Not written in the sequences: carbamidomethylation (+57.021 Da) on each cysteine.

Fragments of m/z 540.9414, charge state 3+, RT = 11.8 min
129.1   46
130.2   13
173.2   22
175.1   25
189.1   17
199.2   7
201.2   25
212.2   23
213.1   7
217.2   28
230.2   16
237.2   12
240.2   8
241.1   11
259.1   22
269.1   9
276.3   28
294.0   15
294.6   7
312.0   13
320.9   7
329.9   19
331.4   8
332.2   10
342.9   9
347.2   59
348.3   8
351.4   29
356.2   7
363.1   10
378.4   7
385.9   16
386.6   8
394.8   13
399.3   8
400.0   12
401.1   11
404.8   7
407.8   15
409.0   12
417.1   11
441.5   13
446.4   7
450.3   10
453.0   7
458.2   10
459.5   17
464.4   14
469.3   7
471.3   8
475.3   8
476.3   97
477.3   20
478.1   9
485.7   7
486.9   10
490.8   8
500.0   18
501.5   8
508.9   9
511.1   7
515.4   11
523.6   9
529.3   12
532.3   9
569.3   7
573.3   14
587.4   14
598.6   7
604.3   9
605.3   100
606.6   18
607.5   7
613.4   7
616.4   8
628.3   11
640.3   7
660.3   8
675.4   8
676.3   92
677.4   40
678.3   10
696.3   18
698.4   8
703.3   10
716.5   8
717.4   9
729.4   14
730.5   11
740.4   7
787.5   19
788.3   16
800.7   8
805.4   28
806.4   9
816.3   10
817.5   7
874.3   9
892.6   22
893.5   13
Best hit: STQGVTLTDLQEAEK picked at isotope +1 (85%)
PTMs: none
Calculated monoisotopic mass: 1618.8050 Da
Share of listed intensity explained: 20%
Cleavages seen: 7 of 14
Measured neutral mass: 1619.802 Da (M+1 peak)
Order not shown by the fragments: S1-T2, Q3-T8, E14-K15
Peak labels:
  276.3 y2 +EK
  347.2 y3 +A
  476.3 y4 +E
  604.3 y5 +Q
  717.4 y6 +L
  716.5 y13(2+)
  189.1 b2 +ST
  394.8 b8(2+)
  508.9 b10(2+) +DL
  129.1 y1-18
  356.2 b4-18
  477.3 y4 M+1

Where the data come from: The biological source of the sample is Homo sapiens. Experimental condition: material: cerebrospinal fluid; time: first demyelinating attack. The proteins had been digested by trypsin. Instrument: Orbitrap Fusion. Expect fragment mass errors of up to 0.5 m/z.